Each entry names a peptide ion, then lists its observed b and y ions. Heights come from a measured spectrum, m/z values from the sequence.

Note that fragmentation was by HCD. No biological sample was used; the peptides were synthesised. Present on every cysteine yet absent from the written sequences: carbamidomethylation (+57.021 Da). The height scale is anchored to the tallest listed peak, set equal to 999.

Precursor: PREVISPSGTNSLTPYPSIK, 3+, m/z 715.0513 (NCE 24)
147.113,"99" y1
352.703,"171" y6++
390.224,"43" b7++
403.226,"121" y7++
433.740,"41" b8++
444.282,"307" y4
482.272,"37" b4
512.775,"115" b10++
569.796,"172" b11++
595.356,"203" b5
607.345,"67" y5
613.312,"539" b12++
669.854,"225" b13++
682.388,"297" b6
682.856,"54" y13++
704.398,"999" y6
720.378,"433" b14++
731.383,"127" y14++
774.899,"77" y15++
805.445,"854" y7
850.436,"61" b16++
918.529,"238" y8
923.495,"95" b9
1005.562,"199" y9
1024.542,"91" b10
1119.604,"113" y10
1138.585,"58" b11
1225.617,"44" b12

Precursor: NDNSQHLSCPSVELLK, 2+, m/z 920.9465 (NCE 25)
147.113,"150" y1
260.197,"117" y2
373.281,"104" y3
502.324,"145" y4
696.270,"548" b6
734.810,"690" b13++
785.477,"430" y7
791.352,"504" b14++
806.412,"999" y14++
809.354,"445" b7
847.894,"121" b15++
945.507,"121" y8
1032.539,"638" y9
1056.416,"348" b9
1145.623,"448" y10
1282.682,"598" y11
1339.570,"147" b12
1468.612,"119" b13
1581.696,"162" b14

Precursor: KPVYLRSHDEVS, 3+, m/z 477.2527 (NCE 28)
106.050,"190" y1
205.118,"79" y2
226.155,"11" b2
325.223,"7" b3
334.161,"5" y3
379.240,"2" b6++
488.287,"4" b4
491.285,"37" b8++
548.799,"114" b9++
553.267,"5" y9++
601.371,"3" b5
602.801,"15" y10++
613.320,"999" b10++
651.328,"185" y11++
662.854,"305" b11++
829.380,"3" y7
942.464,"2" y8
1105.527,"5" y9

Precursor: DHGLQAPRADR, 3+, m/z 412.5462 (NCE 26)
175.119,"52" y1
212.103,"1" b4++
253.093,"262" b2
276.132,"4" b5++
290.146,"1" y2
307.672,"8" y5++
310.115,"25" b3
343.191,"15" y6++
361.183,"6" y3
407.220,"113" y7++
423.199,"11" b4
463.762,"82" y8++
473.746,"5" b9++
492.273,"999" y9++
531.260,"17" b10++
551.257,"11" b5
560.802,"5" y10++
614.337,"4" y5
622.294,"5" b6